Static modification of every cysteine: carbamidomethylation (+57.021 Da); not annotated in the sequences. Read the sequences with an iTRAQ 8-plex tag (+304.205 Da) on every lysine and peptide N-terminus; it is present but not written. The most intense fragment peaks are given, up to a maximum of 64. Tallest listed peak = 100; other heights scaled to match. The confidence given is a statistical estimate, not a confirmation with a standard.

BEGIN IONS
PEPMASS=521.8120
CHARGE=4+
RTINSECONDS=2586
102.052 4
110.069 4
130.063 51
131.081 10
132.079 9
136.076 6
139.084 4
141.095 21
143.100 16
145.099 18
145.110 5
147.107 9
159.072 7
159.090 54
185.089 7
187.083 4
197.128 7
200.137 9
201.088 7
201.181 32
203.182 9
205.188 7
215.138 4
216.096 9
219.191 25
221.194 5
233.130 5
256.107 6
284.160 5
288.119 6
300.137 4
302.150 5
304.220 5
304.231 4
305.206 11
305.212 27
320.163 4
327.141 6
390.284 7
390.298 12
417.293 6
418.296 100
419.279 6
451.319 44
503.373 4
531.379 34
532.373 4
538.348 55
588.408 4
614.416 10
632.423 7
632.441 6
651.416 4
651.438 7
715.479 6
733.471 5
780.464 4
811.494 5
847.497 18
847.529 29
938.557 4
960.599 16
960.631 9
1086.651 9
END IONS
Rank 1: ILTTNLWSAELSK - more likely than not, 65%; IITTNIWSAELSK - less likely, 30%
Measured neutral mass: 2083.219 Da
Identified fragments (first sequence):
y1 451.319
y2 538.348
y3 651.438
y4 780.464
y6 938.557
b1 418.296
b2 531.379
b3 632.423
b4 733.471
b5 847.529
b6 960.599
b3-H2O 614.416
b4-H2O 715.479
a1 390.298
internal-LT-H2O 197.128
internal-AE 201.088
internal-LT 215.138
internal-TN 216.096
internal-SAE 288.119
W immonium 159.090
tag ion 305.212

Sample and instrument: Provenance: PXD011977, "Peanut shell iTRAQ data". The sample was prepared from Arachis hypogaea. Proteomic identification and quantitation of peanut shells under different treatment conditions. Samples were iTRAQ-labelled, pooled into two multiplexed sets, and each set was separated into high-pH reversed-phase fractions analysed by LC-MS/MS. Protein digestion was performed with trypsin. Measured on TripleTOF 5600.